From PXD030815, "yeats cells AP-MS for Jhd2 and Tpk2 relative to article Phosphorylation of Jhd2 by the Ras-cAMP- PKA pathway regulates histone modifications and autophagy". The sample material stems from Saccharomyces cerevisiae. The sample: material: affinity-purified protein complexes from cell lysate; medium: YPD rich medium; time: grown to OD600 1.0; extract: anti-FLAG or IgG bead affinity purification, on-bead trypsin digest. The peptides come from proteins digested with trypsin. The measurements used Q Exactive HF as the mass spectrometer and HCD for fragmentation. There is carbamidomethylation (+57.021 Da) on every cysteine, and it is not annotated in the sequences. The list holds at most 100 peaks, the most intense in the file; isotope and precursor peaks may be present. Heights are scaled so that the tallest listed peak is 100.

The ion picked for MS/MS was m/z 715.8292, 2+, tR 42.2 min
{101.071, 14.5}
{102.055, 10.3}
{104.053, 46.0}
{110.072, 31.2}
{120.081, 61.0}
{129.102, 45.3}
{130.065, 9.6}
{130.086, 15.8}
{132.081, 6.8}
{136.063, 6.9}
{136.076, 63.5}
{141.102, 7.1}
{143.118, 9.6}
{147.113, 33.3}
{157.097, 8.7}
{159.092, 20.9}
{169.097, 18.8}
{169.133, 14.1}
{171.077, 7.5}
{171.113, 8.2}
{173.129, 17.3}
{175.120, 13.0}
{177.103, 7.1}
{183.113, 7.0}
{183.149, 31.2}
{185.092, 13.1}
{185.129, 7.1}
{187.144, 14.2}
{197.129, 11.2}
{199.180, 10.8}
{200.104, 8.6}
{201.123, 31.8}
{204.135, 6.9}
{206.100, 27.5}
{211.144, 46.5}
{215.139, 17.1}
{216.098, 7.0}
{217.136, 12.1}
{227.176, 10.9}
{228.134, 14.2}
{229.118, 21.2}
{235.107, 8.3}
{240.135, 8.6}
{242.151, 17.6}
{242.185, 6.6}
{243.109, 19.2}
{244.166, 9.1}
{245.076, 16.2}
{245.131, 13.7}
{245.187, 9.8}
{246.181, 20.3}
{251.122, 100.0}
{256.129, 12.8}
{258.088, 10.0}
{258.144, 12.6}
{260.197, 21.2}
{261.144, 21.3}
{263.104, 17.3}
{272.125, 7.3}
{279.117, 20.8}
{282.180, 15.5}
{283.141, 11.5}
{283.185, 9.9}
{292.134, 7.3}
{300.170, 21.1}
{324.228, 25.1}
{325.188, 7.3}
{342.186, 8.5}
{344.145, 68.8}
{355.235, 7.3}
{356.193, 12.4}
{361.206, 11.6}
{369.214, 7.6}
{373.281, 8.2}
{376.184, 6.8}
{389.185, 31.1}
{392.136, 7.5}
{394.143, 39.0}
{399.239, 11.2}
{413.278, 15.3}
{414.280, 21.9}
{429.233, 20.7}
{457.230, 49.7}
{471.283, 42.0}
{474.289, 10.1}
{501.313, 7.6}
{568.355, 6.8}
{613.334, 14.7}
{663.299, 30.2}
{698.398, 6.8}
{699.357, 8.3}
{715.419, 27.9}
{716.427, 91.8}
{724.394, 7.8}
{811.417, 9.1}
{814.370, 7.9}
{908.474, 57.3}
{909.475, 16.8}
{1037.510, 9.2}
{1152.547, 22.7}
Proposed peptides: {"MFDEPSSYLDVK": "secure"}
PTMs: none
Elemental formula: C64H95N13O22S
Calculated monoisotopic mass: 1429.6435 Da
Backbone bonds with an ion: 9 of 11
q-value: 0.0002
From protein: Translation initiation factor RLI1 (RLI1, Q03195)
Residues whose order the peaks leave open: M1-F2, S7-Y8
Fragment annotation: {"102.055": "Imm-E", "104.053": "Imm-M", "120.081": "Imm-F", "129.102": "y(1)-H2O", "130.086": "y(1)-NH3", "136.076": "Imm-Y", "147.113": "y(1)", "246.181": "y(2)", "251.122": "a(2)", "272.125": "PSS internal", "279.117": "b(2)", "361.206": "y(3)", "394.143": "b(3)", "474.289": "y(4)", "663.299": "PSSYLD internal", "724.394": "y(6)", "811.417": "y(7)", "908.474": "y(8)", "909.475": "y(8) isotope", "1037.510": "y(9)", "1152.547": "y(10)"}